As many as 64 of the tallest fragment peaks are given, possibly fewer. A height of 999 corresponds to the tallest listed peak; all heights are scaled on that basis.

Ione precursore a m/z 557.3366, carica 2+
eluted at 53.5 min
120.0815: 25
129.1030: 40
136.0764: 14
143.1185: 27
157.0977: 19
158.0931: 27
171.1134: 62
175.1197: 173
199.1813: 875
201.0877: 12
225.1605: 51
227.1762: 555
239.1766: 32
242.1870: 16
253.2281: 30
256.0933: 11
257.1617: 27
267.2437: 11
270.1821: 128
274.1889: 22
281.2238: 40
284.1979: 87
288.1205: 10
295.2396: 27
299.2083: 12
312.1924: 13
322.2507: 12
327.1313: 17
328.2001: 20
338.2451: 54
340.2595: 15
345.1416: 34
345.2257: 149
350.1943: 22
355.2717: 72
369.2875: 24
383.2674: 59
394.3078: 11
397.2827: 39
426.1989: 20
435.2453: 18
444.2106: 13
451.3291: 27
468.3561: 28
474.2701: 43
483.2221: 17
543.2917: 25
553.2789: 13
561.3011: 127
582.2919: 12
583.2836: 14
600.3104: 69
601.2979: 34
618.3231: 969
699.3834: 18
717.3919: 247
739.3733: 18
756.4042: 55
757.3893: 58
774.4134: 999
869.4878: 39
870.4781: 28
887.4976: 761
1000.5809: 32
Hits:
  LLLGVGSEAVR | 99%
Precursor mass error: +3.0 ppm
Matched intensity: 91%
Bond coverage: 10 of 10
From protein: von Willebrand factor A domain-containing protein 2 (VWA2, Q5GFL6)
Fragment annotation: 175.1197 [y1+], 274.1889 [y2+], 345.2257 [y3+], 474.2701 [y4+], 561.3011 [y5+], 618.3231 [y6+], 717.3919 [y7+], 774.4134 [y8+], 887.4976 [y9+], 1000.5809 [y10+], 227.1762 [b2+], 340.2595 [b3+], 397.2827 [b4+], 158.0931 [y1-NH3+], 257.1617 [y2-NH3+], 328.2001 [y3-NH3+], 543.2917 [y5-H2O+], 600.3104 [y6-H2O+], 601.2979 [y6-NH3+], 699.3834 [y7-H2O+], 350.1943 [y7-H2O++], 756.4042 [y8-H2O+], 757.3893 [y8-NH3+], 869.4878 [y9-H2O+], 870.4781 [y9-NH3+], 435.2453 [y9-H2O++], 322.2507 [b3-H2O+], 199.1813 [a2+], 369.2875 [a4+], 129.1030 [int(GV-CO)], 143.1185 [int(LG-CO)], 157.0977 [int(GV)], 171.1134 [int(LG)], 201.0877 [int(EA)], 270.1821 [int(LGV)], 284.1979 [int(LLG)], 288.1205 [int(SEA)], 345.1416 [int(GSEA)], 383.2674 [int(LLGV)]

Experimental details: The biological material was derived from Homo sapiens. The peptide ions were fragmented by HCD.